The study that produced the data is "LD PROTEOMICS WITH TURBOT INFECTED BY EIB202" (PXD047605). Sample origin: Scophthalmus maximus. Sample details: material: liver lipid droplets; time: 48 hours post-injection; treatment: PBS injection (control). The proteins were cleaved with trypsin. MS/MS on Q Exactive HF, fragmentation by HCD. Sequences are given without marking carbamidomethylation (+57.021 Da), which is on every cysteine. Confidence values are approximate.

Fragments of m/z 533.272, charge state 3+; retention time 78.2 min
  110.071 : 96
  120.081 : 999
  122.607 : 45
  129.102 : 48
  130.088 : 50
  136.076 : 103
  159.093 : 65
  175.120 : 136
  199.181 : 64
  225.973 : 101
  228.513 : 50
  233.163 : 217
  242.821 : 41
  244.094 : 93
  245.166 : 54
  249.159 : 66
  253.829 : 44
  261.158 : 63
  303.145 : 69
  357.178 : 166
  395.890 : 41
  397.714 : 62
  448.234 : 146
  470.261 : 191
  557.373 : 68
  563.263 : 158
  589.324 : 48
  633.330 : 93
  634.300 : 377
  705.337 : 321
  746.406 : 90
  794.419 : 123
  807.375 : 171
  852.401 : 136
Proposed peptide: NELLYIFAADLCR
Estimated probability: 99%
Chemical formula: C72H112N18O21S
Theoretical neutral mass: 1596.7970 Da
Backbone bonds with an ion: 10 of 12
Neutral mass: 1596.794 Da
Ion assignments: 120.081 (imm(F)), 136.076 (imm(Y)), 175.120 (y1), 233.163 (internal IF-CO), 244.094 (b2), 261.158 (internal IF), 357.178 (b3), 448.234 (y3), 470.261 (b4), 563.263 (y4), 633.330 (b5), 634.300 (y5), 705.337 (y6), 746.406 (b6), 852.401 (y7)